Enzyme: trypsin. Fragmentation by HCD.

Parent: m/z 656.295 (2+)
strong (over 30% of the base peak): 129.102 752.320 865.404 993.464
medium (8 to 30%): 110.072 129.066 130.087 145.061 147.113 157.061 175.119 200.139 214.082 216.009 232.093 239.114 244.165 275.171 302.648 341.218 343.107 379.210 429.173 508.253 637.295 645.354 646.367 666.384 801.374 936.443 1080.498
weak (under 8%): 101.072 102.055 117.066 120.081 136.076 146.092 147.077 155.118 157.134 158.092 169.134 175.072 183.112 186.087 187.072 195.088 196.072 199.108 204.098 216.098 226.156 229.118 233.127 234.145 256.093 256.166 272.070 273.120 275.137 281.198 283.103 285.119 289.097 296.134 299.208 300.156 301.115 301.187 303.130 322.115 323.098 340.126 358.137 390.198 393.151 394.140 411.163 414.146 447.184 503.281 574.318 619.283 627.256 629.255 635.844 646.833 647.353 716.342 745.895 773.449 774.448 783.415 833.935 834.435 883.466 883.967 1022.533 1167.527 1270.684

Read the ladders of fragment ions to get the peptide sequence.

Precursor m/z 656.295, charge 2+, neutral mass 1310.575 Da.

y series, read from the C-terminus, beginning at water plus a proton (19.018):
y1 175.119: +156.101 = R
y3 379.210: +204.091 = a gap consistent with F + G
y4 508.253: +129.043 = E
y5 637.295: +129.042 = E
y6 752.320: +115.025 = D
y7 865.404: +113.084 = L/I
y8 936.443: +71.039 = A
y9 993.464: +57.021 = G
y10 1080.498: +87.034 = S
y11 1167.527: +87.029 = S
Step from the final y ion to the whole peptide (MH+): 144.06 = a gap consistent with G + S

The b series is read from the N-terminus and starts from a proton (1.007):
b2 145.061: +144.054 = a gap consistent with G + S
b3 232.093: +87.032 = S
b? 447.184: +215.091 = a gap consistent with N + T, or Q + S

That gives (144.054 Da)SSGALDEE(204.091 Da)R; these steps do not settle the rest. L is written for L/I.

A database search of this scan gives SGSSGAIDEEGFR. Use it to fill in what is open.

The gap of 144.054 is SG, calculated 144.053.
The gap of 204.091 is GF, calculated 204.090.
Its calculated mass is 1310.574 Da, and the precursor gives 1310.575.

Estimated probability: 0.99
What each peak is: 102.055 -> immonium E | 117.066 -> a2 | 120.081 -> immonium F | 145.061 -> b2 | 158.092 -> y1-NH3 | 175.119 -> y1 | 204.098 -> a3 | 214.082 -> b3-H2O | 216.098 -> int(SGA) | 232.093 -> b3 | 300.156 -> int(AID) | 301.115 -> b4-H2O | 303.130 -> int(SSGA) | 358.137 -> b5-H2O | 379.210 -> y3 | 429.173 -> b6-H2O | 447.184 -> b6 | 508.253 -> y4 | 619.283 -> y5-H2O | 637.295 -> y5 | 752.320 -> y6 | 865.404 -> y7 | 936.443 -> y8 | 993.464 -> y9 | 1080.498 -> y10 | 1167.527 -> y11
Likely co-fragmented peptide: AKVTGHTGPDNLKAALDGAK/3 at m/z 655.36, with 147.113 -> y1 | 200.139 -> b2 | 275.171 -> y3 | 299.208 -> b3 | 390.198 -> y4 | 503.281 -> y5 | 574.318 -> y6 | 645.354 -> y7 | 773.449 -> y8